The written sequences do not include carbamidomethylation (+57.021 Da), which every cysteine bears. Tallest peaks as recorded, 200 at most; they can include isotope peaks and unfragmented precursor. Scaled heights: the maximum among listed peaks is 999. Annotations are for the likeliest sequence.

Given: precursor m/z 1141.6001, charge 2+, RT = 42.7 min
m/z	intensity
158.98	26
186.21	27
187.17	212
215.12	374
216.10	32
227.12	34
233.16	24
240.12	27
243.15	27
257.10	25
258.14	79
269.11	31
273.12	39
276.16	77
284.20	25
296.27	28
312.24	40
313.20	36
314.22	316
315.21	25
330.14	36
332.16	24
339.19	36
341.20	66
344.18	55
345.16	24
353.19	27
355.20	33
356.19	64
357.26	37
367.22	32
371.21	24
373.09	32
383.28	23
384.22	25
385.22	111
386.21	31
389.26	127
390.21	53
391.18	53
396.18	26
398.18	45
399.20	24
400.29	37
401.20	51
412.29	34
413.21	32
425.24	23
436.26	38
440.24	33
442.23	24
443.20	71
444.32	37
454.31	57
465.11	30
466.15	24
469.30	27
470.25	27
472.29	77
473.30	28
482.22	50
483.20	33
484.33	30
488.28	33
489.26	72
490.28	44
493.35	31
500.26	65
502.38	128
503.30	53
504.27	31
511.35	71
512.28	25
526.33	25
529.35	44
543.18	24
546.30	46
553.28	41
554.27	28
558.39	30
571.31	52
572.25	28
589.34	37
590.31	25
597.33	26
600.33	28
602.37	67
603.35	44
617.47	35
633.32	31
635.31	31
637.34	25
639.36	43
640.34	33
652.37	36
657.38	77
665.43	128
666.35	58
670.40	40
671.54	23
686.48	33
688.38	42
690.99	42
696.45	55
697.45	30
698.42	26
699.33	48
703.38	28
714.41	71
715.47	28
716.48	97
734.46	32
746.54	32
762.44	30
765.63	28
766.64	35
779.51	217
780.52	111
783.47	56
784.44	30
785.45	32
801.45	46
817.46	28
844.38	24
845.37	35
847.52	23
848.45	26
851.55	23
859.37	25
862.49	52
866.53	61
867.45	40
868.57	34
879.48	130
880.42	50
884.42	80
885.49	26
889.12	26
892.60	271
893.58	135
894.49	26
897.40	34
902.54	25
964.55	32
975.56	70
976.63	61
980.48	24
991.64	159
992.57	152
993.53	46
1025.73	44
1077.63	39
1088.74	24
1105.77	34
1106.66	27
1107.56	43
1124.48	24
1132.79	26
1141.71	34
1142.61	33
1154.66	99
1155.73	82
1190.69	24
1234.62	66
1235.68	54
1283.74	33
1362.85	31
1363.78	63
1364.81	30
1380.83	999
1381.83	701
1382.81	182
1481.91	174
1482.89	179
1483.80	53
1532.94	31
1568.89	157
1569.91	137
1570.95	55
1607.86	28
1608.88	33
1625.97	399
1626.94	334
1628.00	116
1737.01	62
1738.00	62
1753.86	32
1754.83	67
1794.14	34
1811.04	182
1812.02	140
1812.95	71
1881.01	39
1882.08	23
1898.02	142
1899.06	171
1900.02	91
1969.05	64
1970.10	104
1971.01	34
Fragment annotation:
ion	m/z
y2 +EK	276.16
y3 +L	389.26
y4 +L	502.38
y5 +Y	665.43
y6 +N	779.51
y7 +L	892.60
y8 +V	991.64
y9 +Y	1154.66
y10 +E	1283.74
y11 +P	1380.83
y12 +T	1481.91
y13 +S	1568.89
y14 +G	1625.97
y16 +GQ	1811.04
y17 +S	1898.02
y18 +A	1969.05
b2 +TI	215.12
b3 +V	314.22
b4 +A	385.22
b5 +S	472.29
b6 +G	529.35
b7 +Q	657.38
b8 +G	714.41
b9 +S	801.45
b10 +T	902.54
y6-NH3	762.44
y11-NH3	1363.78
y14-H2O	1607.86
y14-NH3	1608.88
y17-NH3	1881.01
b3-H2O	296.27
b4-H2O	367.22
b5-H2O	454.31
b6-H2O	511.35
b7-H2O	639.36
b8-H2O	696.45
b9-H2O	783.47
b10-H2O	884.42
a2	187.17
a8	686.48
b4 isotope	386.21
b5 isotope	473.30
y4 isotope	503.30
b6-H2O isotope	512.28
y5 isotope	666.35
b8 isotope	715.47
y6 isotope	780.52
y7 isotope	893.58
y9 isotope	1155.73
y11-NH3 isotope	1364.81
y11 isotope	1381.83
y12 isotope	1482.89
y13 isotope	1569.91
y14 isotope	1626.94
y16 isotope	1812.02
y17-NH3 isotope	1882.08
y17 isotope	1899.06
Putative peptide: TIVASGQGSTPEYVLNYLLEK
Confidence in the match: 0.99
Modifications: none
Formula: C103H164N24O34
Calculated monoisotopic mass: 2281.1842 Da
Intensity explained: 56%
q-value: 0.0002

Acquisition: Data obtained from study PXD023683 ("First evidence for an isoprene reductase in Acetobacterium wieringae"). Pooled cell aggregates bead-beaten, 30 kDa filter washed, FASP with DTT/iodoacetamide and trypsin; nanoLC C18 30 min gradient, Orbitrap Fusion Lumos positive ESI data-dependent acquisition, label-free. The sample: organism: enrichment culture (Acetobacterium wieringae and Comamonas sp.); material: cells; medium: H2/bicarbonate minimal medium; treatment: isoprene; time: 10 days. Peptides were produced with trypsin as the protease. MS/MS on Orbitrap Fusion Lumos, fragmentation by HCD. Expect fragment mass errors of up to 0.5 m/z.